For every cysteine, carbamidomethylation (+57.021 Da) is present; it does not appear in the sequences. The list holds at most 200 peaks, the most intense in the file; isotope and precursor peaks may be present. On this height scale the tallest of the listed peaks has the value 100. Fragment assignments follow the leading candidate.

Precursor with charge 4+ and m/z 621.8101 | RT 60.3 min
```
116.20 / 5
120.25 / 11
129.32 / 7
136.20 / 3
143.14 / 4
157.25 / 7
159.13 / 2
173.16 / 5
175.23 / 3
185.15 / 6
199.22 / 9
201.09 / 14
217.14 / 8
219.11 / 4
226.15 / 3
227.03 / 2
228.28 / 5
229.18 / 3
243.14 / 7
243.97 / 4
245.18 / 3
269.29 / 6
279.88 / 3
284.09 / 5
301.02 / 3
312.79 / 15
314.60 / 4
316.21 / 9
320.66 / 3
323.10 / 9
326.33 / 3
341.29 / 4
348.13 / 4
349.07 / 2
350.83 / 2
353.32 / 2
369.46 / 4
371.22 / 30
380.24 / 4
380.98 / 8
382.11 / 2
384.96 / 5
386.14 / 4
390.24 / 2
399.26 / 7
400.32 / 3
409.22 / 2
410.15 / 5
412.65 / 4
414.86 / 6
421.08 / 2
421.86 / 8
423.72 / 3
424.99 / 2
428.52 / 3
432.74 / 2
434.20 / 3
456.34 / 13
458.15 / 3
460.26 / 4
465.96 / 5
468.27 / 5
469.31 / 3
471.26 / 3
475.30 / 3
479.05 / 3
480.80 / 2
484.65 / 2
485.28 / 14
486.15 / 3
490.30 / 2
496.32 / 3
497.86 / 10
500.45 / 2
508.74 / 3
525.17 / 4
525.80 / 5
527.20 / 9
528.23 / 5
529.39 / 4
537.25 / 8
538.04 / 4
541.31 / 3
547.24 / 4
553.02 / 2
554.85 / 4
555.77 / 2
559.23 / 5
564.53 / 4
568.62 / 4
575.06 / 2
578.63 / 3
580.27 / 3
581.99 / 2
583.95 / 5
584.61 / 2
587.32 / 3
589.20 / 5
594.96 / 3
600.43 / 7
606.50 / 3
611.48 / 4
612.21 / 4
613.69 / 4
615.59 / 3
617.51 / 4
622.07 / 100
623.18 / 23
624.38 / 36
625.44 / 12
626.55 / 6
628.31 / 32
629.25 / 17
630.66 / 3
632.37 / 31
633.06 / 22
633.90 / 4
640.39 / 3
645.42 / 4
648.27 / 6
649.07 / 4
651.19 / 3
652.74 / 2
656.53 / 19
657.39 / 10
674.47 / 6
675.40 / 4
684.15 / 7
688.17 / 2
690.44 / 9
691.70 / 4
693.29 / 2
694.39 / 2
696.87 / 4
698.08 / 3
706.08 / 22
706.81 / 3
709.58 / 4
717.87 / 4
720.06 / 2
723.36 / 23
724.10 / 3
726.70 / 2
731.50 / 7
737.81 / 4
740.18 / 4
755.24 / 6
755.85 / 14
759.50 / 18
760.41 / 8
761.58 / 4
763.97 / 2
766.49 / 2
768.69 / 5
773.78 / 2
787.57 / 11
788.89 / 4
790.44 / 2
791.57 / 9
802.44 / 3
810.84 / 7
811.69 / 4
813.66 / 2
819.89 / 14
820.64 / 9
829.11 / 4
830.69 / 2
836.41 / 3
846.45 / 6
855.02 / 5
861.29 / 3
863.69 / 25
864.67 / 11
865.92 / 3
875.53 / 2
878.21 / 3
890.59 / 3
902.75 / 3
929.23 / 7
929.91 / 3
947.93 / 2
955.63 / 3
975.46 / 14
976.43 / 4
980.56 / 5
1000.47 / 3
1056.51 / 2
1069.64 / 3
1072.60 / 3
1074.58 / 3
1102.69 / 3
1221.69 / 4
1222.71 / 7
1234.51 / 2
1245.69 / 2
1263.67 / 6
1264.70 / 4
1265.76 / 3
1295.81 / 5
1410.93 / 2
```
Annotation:
456.34  y4
624.38  y6 +PA
312.79  y6^2
980.56  y9 +DKI
583.95  y10^2 +W
1263.67  y11 +P
632.37  y11^2
1410.93  y12 +F
706.08  y12^2
755.85  y13^2 +V
819.89  y14^2 +E
863.69  y15^2 +S
929.23  y16^2 +M
371.22  b3 +RVD
468.27  b4 +P
628.31  b5 +C
759.50  b6 +M
380.24  b6^2
846.45  b7 +S
423.72  b7^2
975.46  b8 +E
1074.58  b9 +V
611.48  b10^2 +F
1245.69  y11-H2O
353.32  b3-H2O
1056.51  b9-H2O
120.25  immonium F
159.13  immonium W
625.44  y6 13C
629.25  b5 13C
760.41  b6 13C
976.43  b8 13C
1264.70  y11 13C
Likeliest peptide: RVDPCMSEVFPWDKIPAAHTK
Confidence: confident, 99%
Formula: C111H170N30O31S2
Calculated mass: 2483.2090 Da
Precursor error: +0.9 ppm
Explained intensity: 30%
Backbone bonds with an ion: 12 of 20
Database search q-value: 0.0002
Protein: Alcohol dehydrogenase (adhA, Q49134)
Taxon: Methylorubrum extorquens
Measured neutral mass: 2483.211 Da

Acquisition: Material from Methylorubrum extorquens PA1 was analysed. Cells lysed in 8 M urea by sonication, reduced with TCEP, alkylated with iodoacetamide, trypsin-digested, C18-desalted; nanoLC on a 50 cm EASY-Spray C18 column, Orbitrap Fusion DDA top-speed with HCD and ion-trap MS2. Sample conditions: strain: PA1; material: bacterial cells. Proteolytic enzyme: trypsin. Measured on Orbitrap Fusion (HCD). Fragments were measured at unit resolution, so match them within 0.5 m/z.